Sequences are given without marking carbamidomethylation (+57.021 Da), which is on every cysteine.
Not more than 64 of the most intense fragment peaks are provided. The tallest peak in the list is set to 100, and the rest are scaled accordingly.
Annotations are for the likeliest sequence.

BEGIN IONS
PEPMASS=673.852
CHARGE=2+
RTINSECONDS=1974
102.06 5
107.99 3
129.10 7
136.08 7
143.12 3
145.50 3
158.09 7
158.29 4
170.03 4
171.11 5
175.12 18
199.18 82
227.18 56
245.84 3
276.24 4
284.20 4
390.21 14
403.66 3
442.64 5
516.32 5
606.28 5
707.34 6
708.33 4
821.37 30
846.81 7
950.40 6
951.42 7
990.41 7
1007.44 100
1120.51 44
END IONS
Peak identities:
y1	175.12
y3	390.21
y5	606.28
y6	707.34
y7	821.37
y8	950.40
y9	1007.44
y10	1120.51
b2	227.18
y1-NH3	158.09
y9-NH3	990.41
a2	199.18
int. IG-CO	143.12
int. IG	171.11
int. LIG	284.20
immonium E	102.06
Match: ILIGENTSETNR (0.99)
PTMs: none; Formula: C55H95N17O22; Calculated monoisotopic mass: 1345.6838 Da; Share of listed intensity explained: 86%; Bond coverage: 8 of 11; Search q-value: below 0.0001; Neutral mass: 1345.689 Da; Order taken from the database: S8-E9, T10-N11

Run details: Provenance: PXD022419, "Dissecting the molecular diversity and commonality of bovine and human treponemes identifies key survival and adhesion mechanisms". The sample: material: cell pellet. The peptides come from proteins digested with trypsin. The spectra were recorded on Q Exactive.